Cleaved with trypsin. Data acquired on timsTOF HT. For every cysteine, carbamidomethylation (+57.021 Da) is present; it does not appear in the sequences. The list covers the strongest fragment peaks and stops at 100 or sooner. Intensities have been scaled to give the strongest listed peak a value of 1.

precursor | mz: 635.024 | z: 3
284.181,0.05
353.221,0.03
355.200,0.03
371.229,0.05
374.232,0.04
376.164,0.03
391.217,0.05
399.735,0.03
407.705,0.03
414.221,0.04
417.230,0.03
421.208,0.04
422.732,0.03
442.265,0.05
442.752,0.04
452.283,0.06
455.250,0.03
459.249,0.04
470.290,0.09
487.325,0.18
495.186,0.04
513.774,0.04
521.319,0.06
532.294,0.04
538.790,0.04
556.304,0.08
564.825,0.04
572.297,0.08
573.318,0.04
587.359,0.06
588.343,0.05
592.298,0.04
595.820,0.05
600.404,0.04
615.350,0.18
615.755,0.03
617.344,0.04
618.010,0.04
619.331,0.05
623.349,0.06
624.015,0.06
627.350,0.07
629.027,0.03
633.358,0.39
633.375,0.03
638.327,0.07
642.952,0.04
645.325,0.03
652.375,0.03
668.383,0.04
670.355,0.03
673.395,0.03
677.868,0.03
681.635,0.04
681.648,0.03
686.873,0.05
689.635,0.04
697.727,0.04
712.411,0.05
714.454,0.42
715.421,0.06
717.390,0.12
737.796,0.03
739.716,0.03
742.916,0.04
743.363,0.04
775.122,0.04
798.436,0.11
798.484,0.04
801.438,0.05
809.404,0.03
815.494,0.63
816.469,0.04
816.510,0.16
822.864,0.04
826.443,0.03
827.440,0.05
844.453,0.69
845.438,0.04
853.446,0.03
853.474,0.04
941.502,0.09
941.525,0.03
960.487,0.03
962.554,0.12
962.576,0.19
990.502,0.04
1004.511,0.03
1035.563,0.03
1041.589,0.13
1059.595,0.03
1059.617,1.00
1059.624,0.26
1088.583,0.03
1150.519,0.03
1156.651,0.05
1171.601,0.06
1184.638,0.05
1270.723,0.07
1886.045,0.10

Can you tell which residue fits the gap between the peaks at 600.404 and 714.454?
For a gap of 114.050, the match is asparagine (N), with residue mass 114.043.

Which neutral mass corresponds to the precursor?
By the relation M = (m/z − 1.00728) × 3, M is 1902.050 Da.

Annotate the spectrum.
353.22  b3-H2O
371.23  b3
399.74  y7-NH3^2+
414.22  b7-NH3^2+
422.73  b7^2+
442.27  internal TNIL
452.28  b4-H2O
470.29  b4
487.33  y4
521.32  y9-H2O^2+
600.40  y5
615.35  b5-H2O
627.35  y11-NH3^2+
629.03  parent-H2O^3+
633.36  b5
712.41  b6-H2O
714.45  y6
717.39  y12^2+
798.48  y7-NH3
815.49  y7
826.44  b7-H2O
827.44  b7-NH3
844.45  b7
941.50  b8
962.58  y8
1041.59  y9-H2O
1059.62  y9
1088.58  b9
1156.65  y10-NH3
1171.60  b10-H2O
1270.72  y11

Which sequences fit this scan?
EKLVYPNPFTNILNIK
Conf.: confident

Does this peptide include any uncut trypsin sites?
Cleavage was missed after K2, for a total of 1.

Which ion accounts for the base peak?
It is y9 at m/z 1059.617: the last 9 residues (PFTNILNIK), charge 1+.